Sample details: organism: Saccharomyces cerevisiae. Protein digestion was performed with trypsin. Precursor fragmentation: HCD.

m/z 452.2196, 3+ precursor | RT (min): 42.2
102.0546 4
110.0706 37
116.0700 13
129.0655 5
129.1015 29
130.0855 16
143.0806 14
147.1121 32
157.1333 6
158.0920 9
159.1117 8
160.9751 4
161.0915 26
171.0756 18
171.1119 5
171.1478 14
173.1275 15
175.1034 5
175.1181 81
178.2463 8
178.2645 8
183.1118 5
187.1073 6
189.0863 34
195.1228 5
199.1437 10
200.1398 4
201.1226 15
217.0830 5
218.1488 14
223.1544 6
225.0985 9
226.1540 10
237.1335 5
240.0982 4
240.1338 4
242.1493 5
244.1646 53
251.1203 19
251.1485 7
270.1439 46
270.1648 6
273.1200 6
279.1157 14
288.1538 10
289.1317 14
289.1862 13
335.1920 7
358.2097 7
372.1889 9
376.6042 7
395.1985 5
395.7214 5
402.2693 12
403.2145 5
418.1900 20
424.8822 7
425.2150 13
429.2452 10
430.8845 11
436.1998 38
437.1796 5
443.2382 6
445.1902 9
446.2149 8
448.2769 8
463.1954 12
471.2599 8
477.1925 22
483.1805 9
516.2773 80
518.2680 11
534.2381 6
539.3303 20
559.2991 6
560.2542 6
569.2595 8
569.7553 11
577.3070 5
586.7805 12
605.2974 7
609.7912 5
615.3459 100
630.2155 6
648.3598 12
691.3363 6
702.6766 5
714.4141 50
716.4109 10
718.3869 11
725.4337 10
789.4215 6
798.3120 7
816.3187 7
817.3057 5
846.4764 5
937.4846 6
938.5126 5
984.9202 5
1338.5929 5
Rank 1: HSEEM[Oxidation]SVHIAAK (confidence 99%)
Modified residues: oxidation on M5; Error: +1.7 ppm; Share of listed intensity explained: 22%; Cleavages seen: 8 of 11; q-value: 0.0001; Order not fixed by the main ion series: H1-S2, S6-V7
Peaks accounted for: 102.0546 [immonium E] | 110.0706 [immonium H] | 129.1015 [y(1)-H2O] | 130.0855 [y(1)-NH3] | 147.1121 [y(1)] | 200.1398 [y(2)-H2O] | 201.1226 [y(2)-NH3] | 218.1488 [y(2)] | 225.0985 [b(2)] | 270.1648 [y(5)++] | 289.1862 [y(3)] | 402.2693 [y(4)] | 430.8845 [precursor-CH4SO+++] | 446.2149 [precursor-H2O+++] | 477.1925 [b(8)++] | 483.1805 [b(4)] | 539.3303 [y(5)] | 560.2542 [b(10)-H2O++] | 569.2595 [b(10)++] | 630.2155 [b(5)] | 725.4337 [y(7)] | 798.3120 [b(7)-H2O] | 816.3187 [b(7)]
Looks chimeric with: STVVSANPK/2 at m/z 451.75, with 189.0863 [b(2)] | 244.1646 [y(2)] | 288.1538 [b(3)] | 358.2097 [y(3)] | 429.2452 [y(4)] | 516.2773 [y(5)] | 615.3459 [y(6)] | 714.4141 [y(7)]